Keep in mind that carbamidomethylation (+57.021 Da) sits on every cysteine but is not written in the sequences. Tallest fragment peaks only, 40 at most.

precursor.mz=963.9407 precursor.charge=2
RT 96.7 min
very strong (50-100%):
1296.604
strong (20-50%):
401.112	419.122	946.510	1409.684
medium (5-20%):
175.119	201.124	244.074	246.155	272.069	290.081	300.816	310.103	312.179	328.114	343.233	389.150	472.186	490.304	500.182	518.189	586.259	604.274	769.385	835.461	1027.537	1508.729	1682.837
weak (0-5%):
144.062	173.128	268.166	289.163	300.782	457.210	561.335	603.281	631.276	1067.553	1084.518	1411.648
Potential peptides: no peptide assigned

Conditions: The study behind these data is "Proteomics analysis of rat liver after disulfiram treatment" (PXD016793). The biological material was derived from Rattus norvegicus. Experimental condition: strain: Sprague-Dawley; material: liver; treatment: disulfiram; dose: 100 mg/kg body weight; medium: standard diet; time: 12 weeks. Enzyme used for proteolysis: trypsin. Mass spectrometer: Q Exactive. Fragmentation method: HCD.